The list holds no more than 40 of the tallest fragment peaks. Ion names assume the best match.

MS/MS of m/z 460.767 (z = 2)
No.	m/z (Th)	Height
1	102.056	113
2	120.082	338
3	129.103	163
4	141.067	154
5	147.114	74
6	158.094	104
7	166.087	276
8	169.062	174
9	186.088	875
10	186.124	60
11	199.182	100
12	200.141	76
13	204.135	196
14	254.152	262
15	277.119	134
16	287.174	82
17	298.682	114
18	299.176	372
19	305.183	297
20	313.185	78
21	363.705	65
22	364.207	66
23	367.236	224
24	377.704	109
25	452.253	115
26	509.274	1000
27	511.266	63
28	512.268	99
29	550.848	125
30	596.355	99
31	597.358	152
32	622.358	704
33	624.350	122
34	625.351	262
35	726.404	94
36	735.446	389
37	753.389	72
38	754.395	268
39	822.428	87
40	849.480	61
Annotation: y1+ +K 147.114 | y2+ +G 204.135 | y3+ +T 305.183 | y4+ +F 452.253 | y5+ +G 509.274 | y6+ +L 622.358 | y7+ +L 735.446 | y8+ +N 849.480 | b2+ +AN 186.088 | b3+ +L 299.176 | y1-H2O+ 129.103 | y2-H2O+ 186.124 | y3-H2O+ 287.174 | b2-NH3+ 169.062 | a2+ 158.094 | imm(F) 120.082
Peptide call: ANLLGFTGK [99%]
PTMs: none
Elemental formula: C42H69N11O12
Monoisotopic mass: 919.5127 Da
Bonds covered: 8 of 8
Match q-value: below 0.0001
From protein: Citrate lyase beta subunit-like (DEACI_2622, A0A8S0WZH4)
Position in protein: 211-219
Species: Acididesulfobacillus acetoxydans
Order taken from the database: none

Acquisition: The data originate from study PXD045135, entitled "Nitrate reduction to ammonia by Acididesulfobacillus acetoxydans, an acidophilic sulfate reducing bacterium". The sample was sourced from Acididesulfobacillus acetoxydans. Conditions of this sample: strain: DSM 29876; material: cells; medium: anoxic basal medium with glycerol and yeast extract; time: mid-exponential phase; treatment: nitrate as electron acceptor (20 mM nitrate). The digestion used trypsin. Note that the data were acquired on Orbitrap Exploris 480 with HCD fragmentation.